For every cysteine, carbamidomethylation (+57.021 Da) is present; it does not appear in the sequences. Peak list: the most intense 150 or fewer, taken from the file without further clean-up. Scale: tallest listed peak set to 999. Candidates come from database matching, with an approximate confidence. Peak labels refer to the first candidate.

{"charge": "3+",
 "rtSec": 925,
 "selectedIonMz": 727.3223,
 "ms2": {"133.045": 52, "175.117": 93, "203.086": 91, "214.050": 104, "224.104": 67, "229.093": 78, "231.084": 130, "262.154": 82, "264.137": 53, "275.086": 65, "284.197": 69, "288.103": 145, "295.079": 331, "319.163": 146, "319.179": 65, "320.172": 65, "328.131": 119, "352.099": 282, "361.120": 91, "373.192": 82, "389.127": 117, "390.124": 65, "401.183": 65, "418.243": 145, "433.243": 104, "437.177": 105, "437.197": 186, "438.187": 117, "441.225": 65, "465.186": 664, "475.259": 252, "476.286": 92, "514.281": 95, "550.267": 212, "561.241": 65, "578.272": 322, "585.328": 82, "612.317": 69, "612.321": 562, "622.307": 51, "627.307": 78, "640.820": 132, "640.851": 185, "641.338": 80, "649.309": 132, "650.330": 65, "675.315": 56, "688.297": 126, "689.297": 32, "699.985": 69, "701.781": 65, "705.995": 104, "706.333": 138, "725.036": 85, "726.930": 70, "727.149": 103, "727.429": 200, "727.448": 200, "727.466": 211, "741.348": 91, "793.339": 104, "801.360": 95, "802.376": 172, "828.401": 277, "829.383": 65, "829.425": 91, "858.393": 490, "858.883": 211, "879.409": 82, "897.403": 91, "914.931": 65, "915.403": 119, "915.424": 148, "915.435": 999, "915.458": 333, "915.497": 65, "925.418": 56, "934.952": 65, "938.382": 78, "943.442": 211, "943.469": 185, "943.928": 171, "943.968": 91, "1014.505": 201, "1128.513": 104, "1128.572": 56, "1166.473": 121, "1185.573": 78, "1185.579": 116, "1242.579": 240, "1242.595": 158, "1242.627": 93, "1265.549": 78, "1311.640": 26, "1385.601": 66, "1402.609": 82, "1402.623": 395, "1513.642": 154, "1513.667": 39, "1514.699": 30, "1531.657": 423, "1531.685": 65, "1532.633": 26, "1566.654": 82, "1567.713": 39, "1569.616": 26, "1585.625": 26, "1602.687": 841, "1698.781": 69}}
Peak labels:
175.117	y1 +R
262.154	y2 +S
319.179	y3 +G
418.243	y4 +V
475.259	y5 +G
612.321	y6 +H
741.348	y7 +E
828.401	y8 +S
915.424	y9 +S
1014.505	y10 +V
1128.513	y11 +N
1185.573	y12 +G
1242.579	y13 +G
1402.609	y14 +C
1531.657	y15 +E
1602.687	y16 +A
858.393	y17^2 +I
914.931	y18^2 +L
943.442	y19^2 +G
295.079	b2 +M[+15.9949]M[+15.9949]
352.099	b3 +G
465.186	b4 +L
578.272	b5 +I
649.309	b6 +A
938.382	b8 +EC
1166.473	b11 +GGN
1265.549	b12 +V
897.403	y9-H2O
1385.601	y14-NH3
1513.642	y15-H2O
1585.625	y16-NH3
793.339	y16-NH3^2
1698.781	y17-NH3
934.952	y19-NH3^2
231.084	b2-CH4SO
288.103	b3-CH4SO
401.183	b4-CH4SO
550.267	a5
705.995	prec-CH4SO^3
229.093	int. GGN
275.086	int. CGG
284.197	int. GLI
361.120	int. AEC
389.127	int. CGGN
133.045	Imm-C(cam)
390.124	int. CGGN isotope
706.333	prec-CH4SO^3 isotope
858.883	y17^2 isotope
943.928	y19^2 isotope
Rank 1: M[+15.9949]M[+15.9949]GLIAECGGNVSSEHGVGSR
Certainty: 0.99
Mass error: -0.3 ppm
Matched intensity: 55%
Backbone bonds with an ion: 19 of 20
Neutral mass: 2178.945 Da
Order taken from the database: none

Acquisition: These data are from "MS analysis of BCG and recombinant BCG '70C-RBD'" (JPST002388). Recorded for this sample: organism: Mycobacterium bovis BCG; medium: Sauton medium; extract: SDS-PAGE gel band, in-gel trypsin digest. For digestion, trypsin was used. Acquisition was done on TripleTOF 5600.